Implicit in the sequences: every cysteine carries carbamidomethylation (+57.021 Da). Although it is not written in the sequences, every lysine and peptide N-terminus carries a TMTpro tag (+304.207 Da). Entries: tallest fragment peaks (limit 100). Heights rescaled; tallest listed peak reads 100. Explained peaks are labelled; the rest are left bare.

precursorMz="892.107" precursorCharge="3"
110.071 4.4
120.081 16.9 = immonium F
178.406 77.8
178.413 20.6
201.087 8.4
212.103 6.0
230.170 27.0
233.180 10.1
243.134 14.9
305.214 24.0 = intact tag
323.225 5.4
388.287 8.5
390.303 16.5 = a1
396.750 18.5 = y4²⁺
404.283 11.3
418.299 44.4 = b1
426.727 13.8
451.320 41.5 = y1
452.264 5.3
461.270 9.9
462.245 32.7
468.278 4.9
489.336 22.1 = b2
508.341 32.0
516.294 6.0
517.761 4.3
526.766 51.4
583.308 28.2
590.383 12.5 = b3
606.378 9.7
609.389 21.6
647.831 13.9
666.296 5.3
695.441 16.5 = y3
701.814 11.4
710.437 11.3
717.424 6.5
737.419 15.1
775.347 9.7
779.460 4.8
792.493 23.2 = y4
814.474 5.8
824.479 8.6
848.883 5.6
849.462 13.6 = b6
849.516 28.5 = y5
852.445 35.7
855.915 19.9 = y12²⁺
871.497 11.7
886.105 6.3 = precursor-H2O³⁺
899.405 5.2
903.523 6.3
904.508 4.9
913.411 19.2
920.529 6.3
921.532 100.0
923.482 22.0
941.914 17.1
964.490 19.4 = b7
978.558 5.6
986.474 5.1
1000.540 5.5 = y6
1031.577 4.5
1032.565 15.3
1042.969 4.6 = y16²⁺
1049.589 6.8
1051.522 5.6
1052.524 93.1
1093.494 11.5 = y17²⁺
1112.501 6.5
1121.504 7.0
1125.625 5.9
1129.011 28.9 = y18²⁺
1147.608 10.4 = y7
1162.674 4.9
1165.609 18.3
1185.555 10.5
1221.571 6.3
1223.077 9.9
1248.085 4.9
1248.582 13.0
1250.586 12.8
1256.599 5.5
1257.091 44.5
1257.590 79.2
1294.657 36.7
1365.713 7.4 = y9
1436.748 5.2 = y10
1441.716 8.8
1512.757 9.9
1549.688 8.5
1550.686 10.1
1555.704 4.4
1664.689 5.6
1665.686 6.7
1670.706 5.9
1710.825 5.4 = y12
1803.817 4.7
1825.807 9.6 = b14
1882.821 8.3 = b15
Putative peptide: LATGSDDNCAAFFEGPPFK with a sodium ion in place of a proton (+21.982 Da); the site is not settled [probable, 90%]
Protein match: WD repeat-containing protein 1 (WDR1, O75083)
Protein's organism: Homo sapiens

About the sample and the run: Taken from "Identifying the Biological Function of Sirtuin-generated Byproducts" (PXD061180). In terms of species, the sample is from Homo sapiens. Enzyme: trypsin. MS2 spectra: HCD, acquired on Orbitrap Fusion Lumos.